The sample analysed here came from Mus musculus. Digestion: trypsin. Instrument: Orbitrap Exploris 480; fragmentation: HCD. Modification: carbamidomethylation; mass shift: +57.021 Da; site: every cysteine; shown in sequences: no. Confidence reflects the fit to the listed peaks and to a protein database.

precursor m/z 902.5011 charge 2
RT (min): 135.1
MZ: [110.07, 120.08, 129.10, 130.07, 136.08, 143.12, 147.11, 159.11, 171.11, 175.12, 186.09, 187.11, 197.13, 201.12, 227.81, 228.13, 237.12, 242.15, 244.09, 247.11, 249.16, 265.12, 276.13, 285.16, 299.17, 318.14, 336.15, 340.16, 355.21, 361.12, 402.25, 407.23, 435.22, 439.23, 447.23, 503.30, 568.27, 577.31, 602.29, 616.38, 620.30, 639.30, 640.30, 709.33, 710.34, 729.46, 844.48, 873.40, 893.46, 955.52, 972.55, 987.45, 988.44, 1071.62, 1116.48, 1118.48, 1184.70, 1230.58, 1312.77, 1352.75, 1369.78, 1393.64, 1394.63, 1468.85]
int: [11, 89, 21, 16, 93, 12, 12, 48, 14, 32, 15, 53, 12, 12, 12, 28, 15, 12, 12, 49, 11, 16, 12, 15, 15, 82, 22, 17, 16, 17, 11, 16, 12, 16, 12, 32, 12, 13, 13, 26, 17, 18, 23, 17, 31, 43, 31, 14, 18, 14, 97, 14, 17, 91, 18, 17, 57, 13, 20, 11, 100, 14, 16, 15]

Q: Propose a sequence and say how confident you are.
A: YTAVGQLVQDLLTQVR
Certainty: almost certain, 99%

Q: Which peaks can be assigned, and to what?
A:
136.08,imm Y
143.12,int. AV-CO
171.11,int. AV
175.12,y1
186.09,int. GQ
228.13,int. VQ
237.12,a2
242.15,int. QL
244.09,int. QD
247.11,b2-H2O
265.12,b2
285.16,int. VGQ
299.17,int. GQL
318.14,b3-H2O
336.15,b3
402.25,y3
407.23,a4
435.22,b4
503.30,y4
602.29,b6-H2O
616.38,y5
620.30,b6
729.46,y6
844.48,y7
955.52,y8-NH3
972.55,y8
1071.62,y9
1184.70,y10
1312.77,y11
1352.75,y12-NH3
1369.78,y12
1468.85,y13

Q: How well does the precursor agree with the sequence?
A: By calculation the m/z is 902.5018, which means an error of -0.8 ppm.

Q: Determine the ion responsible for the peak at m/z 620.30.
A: That peak, m/z 620.30, is b6: the first 6 residues (YTAVGQ), charge 1+.

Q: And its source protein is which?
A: Ras and Rab interactor 1 (Rin1, Q921Q7), residues 365 to 380.

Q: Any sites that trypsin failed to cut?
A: Missed sites: 0.